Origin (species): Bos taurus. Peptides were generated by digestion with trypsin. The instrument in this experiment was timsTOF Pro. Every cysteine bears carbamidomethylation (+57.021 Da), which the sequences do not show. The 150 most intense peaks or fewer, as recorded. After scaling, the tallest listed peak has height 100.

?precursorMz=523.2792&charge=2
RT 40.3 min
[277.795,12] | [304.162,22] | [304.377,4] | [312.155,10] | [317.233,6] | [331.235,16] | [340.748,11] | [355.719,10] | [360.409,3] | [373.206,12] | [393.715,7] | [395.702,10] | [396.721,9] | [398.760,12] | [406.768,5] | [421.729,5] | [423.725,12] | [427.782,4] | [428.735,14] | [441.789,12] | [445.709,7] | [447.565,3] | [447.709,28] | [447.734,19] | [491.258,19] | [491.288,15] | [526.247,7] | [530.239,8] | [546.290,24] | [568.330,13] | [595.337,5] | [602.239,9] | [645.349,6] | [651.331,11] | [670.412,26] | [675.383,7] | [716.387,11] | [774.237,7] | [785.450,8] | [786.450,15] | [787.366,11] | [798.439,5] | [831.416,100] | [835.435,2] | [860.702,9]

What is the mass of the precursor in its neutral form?
It is 1044.544 Da, since (m/z − 1.00728) × 2 gives that value.

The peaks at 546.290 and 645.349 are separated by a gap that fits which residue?
The gap comes to 99.059. The residue that fits is valine (V), residue mass 99.068.

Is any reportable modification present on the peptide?
No, there is none to report.

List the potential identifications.
TLDAVLEER
Match probability: 0.99
Also possible: none

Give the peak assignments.
- 304.16: y2
- 546.29: y4
- 645.35: y5
- 716.39: y6
- 831.42: y7
- 312.16: b3-H2O
- 595.34: b6-H2O

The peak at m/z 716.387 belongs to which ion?
Ion: y6. m/z: 716.387. Corresponds to the last 6 residues (AVLEER), charge 1+.

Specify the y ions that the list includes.
y2, y4, y5, y6 and y7.

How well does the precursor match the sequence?
The calculated m/z comes out at 523.2798, for an error of -1.2 ppm.

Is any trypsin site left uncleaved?
Missed sites: 0.